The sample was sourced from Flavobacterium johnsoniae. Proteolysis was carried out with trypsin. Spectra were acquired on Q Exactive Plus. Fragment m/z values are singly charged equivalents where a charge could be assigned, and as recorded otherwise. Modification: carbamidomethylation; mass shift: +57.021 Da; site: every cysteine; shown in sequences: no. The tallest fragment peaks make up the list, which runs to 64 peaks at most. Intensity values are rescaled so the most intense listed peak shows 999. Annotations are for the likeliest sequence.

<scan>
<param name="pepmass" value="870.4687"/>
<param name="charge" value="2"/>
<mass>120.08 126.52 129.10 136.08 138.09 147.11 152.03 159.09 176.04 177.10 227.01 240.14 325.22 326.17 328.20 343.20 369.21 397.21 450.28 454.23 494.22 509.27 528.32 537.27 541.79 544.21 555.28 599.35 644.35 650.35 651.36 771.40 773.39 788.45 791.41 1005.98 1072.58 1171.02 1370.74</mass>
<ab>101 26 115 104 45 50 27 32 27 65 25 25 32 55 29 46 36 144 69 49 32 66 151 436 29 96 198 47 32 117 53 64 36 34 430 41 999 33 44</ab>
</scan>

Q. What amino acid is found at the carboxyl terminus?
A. K, lysine.

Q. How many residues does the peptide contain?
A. Length: 16 residues.

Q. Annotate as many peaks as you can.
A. y1 at 147.11, y3 at 450.28, y6 at 791.41, y9 at 1072.58, b3 at 326.17, b4 at 397.21, b5 at 454.23, b6 at 555.28, y1-18 at 129.10, y6-18 at 773.39, b6-18 at 537.27, b7-18 at 650.35, a4 at 369.21, internal TLAG at 343.20, F immonium at 120.08

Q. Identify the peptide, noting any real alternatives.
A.
* [Gln->pyro-Glu]-QTLAGTLPAIPEDFRK (confidence 0.99)

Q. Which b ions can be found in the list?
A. b3, b4, b5 and b6.

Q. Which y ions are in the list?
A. y1, y3, y6 and y9.

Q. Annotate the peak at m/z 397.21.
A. The peak at m/z 397.21 belongs to b4, i.e. the first 4 residues (QTLA), charge 1+.